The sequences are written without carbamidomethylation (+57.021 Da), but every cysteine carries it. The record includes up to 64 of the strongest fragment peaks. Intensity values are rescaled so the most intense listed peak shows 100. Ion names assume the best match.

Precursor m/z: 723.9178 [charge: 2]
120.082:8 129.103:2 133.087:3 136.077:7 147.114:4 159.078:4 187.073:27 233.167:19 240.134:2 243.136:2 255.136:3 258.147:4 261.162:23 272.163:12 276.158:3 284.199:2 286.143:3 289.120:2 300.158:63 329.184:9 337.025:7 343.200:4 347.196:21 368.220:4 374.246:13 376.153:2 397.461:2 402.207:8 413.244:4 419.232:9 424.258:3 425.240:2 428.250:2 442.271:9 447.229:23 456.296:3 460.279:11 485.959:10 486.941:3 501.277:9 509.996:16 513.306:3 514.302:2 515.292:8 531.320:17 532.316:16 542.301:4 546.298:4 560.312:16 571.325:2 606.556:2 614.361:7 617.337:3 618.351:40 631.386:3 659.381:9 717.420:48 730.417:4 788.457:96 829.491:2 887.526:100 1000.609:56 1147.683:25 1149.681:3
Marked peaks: 147.11 (y1 +K), 276.16 (y2 +E), 347.20 (y3 +A), 460.28 (y4 +I), 531.32 (y5 +A), 618.35 (y6 +S), 717.42 (y7 +V), 788.46 (y8 +A), 887.53 (y9 +V), 1000.61 (y10 +L), 1147.68 (y11 +F), 187.07 (b2 +GE), 300.16 (b3 +L), 447.23 (b4 +F), 560.31 (b5 +L), 659.38 (b6 +V), 730.42 (b7 +A), 829.49 (b8 +V), 129.10 (y1-H2O), 258.15 (y2-H2O), 329.18 (y3-H2O), 442.27 (y4-H2O), 513.31 (y5-H2O), 542.30 (b5-H2O), 159.08 (a2), 272.16 (a3), 419.23 (a4), 532.32 (a5), 631.39 (a6), 233.17 (int LF-CO), 243.14 (int EL), 261.16 (int LF), 284.20 (int LVA), 343.20 (int SAIA), 374.25 (int LFL), 120.08 (immonium F)
Assignment: GELFLVAVSAIAEK (99%)
Mods: none
Chemical formula: C67H111N15O20
Calculated monoisotopic mass: 1445.8130 Da
Share of listed intensity explained: 85%
Cleavages seen: 12 of 13
Taxon: Homo sapiens
Residues the ladder does not order: G1-E2

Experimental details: The sample is from Homo sapiens. Cleaved with trypsin. Note that fragmentation was by HCD.